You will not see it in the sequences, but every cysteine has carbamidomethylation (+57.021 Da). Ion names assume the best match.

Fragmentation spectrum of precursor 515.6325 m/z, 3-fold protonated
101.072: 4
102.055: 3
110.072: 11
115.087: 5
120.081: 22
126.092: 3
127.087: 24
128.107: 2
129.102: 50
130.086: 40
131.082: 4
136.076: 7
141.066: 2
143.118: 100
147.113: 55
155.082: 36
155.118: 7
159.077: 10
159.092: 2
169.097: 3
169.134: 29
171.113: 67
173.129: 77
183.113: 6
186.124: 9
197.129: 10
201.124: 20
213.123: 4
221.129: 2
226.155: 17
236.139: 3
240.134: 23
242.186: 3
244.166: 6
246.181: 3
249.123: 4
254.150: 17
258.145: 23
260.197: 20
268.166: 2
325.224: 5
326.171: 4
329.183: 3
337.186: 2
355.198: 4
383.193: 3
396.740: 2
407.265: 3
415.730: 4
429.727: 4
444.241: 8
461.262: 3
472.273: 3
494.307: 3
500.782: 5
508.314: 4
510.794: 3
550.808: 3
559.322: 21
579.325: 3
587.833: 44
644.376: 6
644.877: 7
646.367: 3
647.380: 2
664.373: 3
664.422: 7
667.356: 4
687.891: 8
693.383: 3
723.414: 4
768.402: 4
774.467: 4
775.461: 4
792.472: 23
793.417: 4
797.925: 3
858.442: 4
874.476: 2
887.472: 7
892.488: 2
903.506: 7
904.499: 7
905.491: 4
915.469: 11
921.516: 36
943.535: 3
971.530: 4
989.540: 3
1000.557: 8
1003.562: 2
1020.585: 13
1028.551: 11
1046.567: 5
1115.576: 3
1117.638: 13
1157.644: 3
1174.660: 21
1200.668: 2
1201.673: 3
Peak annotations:
a2+: 143.12
internal SL-CO: 173.13
b2+: 171.11
y1+: 147.11
y1-H2O+: 129.10
y10++: 587.83
y1-NH3+: 130.09
y7+: 921.52
internal GP: 155.08
internal PV-CO: 169.13
internal GP-CO: 127.09
y6+: 792.47
b3-H2O+: 240.13
b3+: 258.15
Imm-F: 120.08
y10+: 1174.66
y9++: 559.32
internal SL: 201.12
y2+: 260.20
internal GPV: 254.15
y9+: 1117.64
y8+: 1020.59
internal AS: 159.08
internal PV: 197.13
y12++: 687.89
y11++ isotope: 644.88
y7-H2O+: 903.51
internal SL-H2O: 183.11
y11++: 644.38
y13++: 723.41
internal AS-CO: 131.08
internal TF: 249.12
internal PVE: 326.17
y6-H2O+: 774.47
Imm-Q: 101.07
internal SLGP: 355.20
y4+: 508.31
y10-NH3++: 579.33
y9-NH3++: 550.81
y8++: 510.79
internal ASLG: 329.18
internal GPVE: 383.19
Imm-E: 102.06
y3+: 407.27
y2-H2O+: 242.19
y7++: 461.26
internal AS-H2O: 141.07
y6++: 396.74
internal TF-CO: 221.13
internal LGP: 268.17
y8-NH3+: 1003.56
Best match: VASLGPVEQRTFLK (prob. 0.99)
PTMs: none
Formula: C70H117N19O20
Intensity explained: 79%
Cleavages seen: 12 of 13
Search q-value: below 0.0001
Source protein: Protein arginine methyltransferase NDUFAF7, mitochondrial (Ndufaf7, Q9CWG8)
Protein positions: 343-356
Organism: Mus musculus
Measured neutral mass: 1543.876 Da
Residues the ladder does not order: Q9-R10

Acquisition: Species: Mus musculus. Digest: trypsin. Frag. method: HCD.